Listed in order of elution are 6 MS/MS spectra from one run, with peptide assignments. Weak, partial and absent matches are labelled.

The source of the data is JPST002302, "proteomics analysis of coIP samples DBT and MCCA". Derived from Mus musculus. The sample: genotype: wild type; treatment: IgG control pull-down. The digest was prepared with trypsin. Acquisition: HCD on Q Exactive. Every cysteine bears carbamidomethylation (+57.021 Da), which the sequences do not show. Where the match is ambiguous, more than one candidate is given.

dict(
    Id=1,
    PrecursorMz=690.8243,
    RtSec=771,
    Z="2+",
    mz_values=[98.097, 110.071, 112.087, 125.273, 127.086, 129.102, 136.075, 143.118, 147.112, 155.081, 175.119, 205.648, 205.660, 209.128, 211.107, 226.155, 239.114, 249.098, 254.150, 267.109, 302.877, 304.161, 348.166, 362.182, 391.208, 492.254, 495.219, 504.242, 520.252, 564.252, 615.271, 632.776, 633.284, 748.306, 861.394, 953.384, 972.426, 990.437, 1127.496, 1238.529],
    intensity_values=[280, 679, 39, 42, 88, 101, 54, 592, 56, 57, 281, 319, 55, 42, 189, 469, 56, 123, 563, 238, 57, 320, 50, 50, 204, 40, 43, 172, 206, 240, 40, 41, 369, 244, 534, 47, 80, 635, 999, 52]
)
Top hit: (+26)-VQHELDEAEER
Conf.: highly likely
Monoisotopic mass: 1379.6317 Da; Mass error: +1.7 ppm; Neutral mass: 1379.634 Da; Order not fixed by the main ion series: V1-Q2, A8-E9
Marked peaks:
98.097: a(1)
110.071: immonium H
112.087: immonium R-NH3
175.119: y(1)
226.155: a(2)
239.114: HE-CO internal
249.098: HE-H2O internal
254.150: b(2)
267.109: HE internal
304.161: y(2)
391.208: b(3)
492.254: a(4)
495.219: HELD internal
504.242: y(4)
520.252: b(4)
564.252: y(9)^2
615.271: y(5)-H2O
633.284: y(5)
748.306: y(6)
861.394: y(7)
972.426: y(8)-H2O
990.437: y(8)
1127.496: y(9)
1238.529: y(10)-NH3

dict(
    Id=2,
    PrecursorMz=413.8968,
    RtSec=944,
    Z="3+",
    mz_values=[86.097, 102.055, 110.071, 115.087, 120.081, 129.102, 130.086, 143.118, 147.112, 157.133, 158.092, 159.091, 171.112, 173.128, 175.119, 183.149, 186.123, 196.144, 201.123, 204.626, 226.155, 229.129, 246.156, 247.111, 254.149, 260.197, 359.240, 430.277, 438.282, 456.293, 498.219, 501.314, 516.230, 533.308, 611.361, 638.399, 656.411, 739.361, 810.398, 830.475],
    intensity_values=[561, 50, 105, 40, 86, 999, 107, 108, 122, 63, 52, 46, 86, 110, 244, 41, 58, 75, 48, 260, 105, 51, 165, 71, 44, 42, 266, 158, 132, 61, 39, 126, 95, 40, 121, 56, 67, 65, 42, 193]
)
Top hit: unidentified
Neutral mass: 1238.669 Da

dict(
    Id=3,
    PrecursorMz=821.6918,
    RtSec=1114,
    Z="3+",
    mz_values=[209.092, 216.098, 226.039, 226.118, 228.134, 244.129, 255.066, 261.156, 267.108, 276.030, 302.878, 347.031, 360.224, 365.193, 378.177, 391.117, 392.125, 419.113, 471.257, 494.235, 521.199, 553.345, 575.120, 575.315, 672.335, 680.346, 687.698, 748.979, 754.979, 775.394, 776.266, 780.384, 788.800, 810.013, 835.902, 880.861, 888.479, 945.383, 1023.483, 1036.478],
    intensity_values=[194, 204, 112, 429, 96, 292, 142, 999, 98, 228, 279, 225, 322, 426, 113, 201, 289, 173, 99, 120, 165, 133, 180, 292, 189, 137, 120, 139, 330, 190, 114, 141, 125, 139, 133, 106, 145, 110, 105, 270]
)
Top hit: VQHELDEAEERADIAESQVNK with an iron(III) ion in place of three protons (+52.911 Da); the site is not settled
Conf.: about even
Neutral mass: 2462.054 Da
Marked peaks:
228.134: b(2)
244.129: y(2)-NH3
261.156: y(2)
360.224: y(3)
365.193: b(3)
471.257: y(4)-NH3
575.315: y(5)
680.346: y(12)^2
775.394: y(7)
780.384: y(14)^2
835.902: y(15)-H2O^2
888.479: y(8)

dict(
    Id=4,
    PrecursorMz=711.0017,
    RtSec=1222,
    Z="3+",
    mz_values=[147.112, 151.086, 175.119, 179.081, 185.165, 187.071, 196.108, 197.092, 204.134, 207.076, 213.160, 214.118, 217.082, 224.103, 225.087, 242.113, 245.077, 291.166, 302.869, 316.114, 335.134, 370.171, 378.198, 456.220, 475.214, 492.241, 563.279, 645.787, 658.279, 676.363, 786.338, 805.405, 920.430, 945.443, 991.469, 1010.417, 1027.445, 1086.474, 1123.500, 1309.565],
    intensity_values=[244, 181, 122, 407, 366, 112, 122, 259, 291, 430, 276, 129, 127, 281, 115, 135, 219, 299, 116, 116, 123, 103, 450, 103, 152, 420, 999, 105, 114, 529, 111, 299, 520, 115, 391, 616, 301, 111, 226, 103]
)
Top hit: (ac)-QAQQERDELADEIANSSGK
Conf.: about even
Neutral mass: 2129.983 Da
Marked peaks:
147.112: y(1)
187.071: AD internal
204.134: y(2)
214.118: a(2)
217.082: DE-CO internal
224.103: b(2)-H2O
225.087: b(2)-NH3
242.113: b(2)
245.077: DE internal
291.166: y(3)
316.114: ADE internal
370.171: b(3)
378.198: y(4)
475.214: y(5)-NH3
492.241: y(5)
563.279: y(6)
676.363: y(7)
805.405: y(8)
920.430: y(9)
945.443: y(17)^2
991.469: y(10)
1010.417: b(8)-NH3
1027.445: b(8)
1123.500: b(9)-NH3
1309.565: b(11)-NH3

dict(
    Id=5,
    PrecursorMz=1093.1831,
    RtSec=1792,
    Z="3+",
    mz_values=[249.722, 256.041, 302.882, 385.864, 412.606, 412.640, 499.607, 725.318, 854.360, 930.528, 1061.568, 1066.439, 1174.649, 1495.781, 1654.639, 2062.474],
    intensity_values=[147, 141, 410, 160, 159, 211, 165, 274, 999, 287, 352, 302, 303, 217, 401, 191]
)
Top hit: Q(-nh3)REEQAEPDGTEDADKSAYLMGLNSADLLK
Conf.: less likely
Lower-ranked matches: QREEQ(-nh3)AEPDGTEDADKSAYLMGLNSADLLK [less likely]
The fragments leave the site open.
Neutral mass: 3276.527 Da
Marked peaks (top candidate):
725.318: b(6)
854.360: b(7)
930.528: y(9)
1061.568: y(10)
1066.439: b(9)
1174.649: y(11)
1495.781: y(14)
1654.639: b(15)

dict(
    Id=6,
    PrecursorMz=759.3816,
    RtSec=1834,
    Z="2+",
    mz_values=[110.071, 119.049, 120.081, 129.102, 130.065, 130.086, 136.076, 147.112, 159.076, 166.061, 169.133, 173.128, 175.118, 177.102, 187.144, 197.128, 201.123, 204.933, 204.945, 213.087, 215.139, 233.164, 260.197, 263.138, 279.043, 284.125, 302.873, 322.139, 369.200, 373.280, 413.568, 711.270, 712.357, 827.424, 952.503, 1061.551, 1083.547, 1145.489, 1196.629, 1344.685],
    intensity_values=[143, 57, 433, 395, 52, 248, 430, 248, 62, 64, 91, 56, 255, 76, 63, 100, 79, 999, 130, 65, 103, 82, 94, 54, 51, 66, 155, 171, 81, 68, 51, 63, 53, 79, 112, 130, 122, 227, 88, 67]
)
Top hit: SAYLMGLNSADLLK with a sodium ion in place of a proton (+21.982 Da); the site is not settled
Conf.: highly likely
Neutral mass: 1516.749 Da
Marked peaks:
129.102: y(1)-H2O
130.086: y(1)-NH3
136.076: immonium Y
147.112: y(1)
159.076: b(2)
260.197: y(2)
322.139: b(3)
373.280: y(3)
952.503: y(9)
1083.547: y(10)
1145.489: b(11)
1196.629: y(11)